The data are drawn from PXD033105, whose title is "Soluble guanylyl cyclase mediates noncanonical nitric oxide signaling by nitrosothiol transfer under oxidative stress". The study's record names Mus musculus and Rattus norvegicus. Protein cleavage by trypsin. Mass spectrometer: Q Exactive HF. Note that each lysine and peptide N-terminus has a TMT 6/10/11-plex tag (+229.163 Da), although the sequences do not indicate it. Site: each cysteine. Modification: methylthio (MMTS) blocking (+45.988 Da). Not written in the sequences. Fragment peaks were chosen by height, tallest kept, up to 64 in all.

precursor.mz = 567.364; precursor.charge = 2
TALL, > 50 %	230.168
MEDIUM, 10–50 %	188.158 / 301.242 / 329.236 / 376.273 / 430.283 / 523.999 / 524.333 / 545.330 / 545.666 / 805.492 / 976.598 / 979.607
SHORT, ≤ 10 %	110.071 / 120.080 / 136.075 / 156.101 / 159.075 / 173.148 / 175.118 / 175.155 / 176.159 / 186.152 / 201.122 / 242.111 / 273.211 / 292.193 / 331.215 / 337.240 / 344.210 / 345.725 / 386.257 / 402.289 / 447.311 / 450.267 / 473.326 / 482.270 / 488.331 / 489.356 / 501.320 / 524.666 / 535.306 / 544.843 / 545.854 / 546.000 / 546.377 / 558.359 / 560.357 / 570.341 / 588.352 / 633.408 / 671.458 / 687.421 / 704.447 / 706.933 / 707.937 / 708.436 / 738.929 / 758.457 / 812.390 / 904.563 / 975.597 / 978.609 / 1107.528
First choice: VTASVAK, near certain
Modifications: only the fixed ones
Calculated monoisotopic mass: 1132.7222 Da
Order not fixed by the main ion series: none
Fragment annotation: 230.17 = cleaved tag, 301.24 = a1+, 329.24 = b1+, 344.21 = y5-NH3++, 376.27 = y1+, 402.29 = a2+, 430.28 = b2+, 447.31 = y2+, 473.33 = a3+, 501.32 = b3+, 546.38 = y3+, 558.36 = prec-H2O++, 560.36 = a4+, 570.34 = b4-H2O+, 588.35 = b4+, 633.41 = y4+, 687.42 = b5+, 704.45 = y5+, 758.46 = b6+, 805.49 = y6+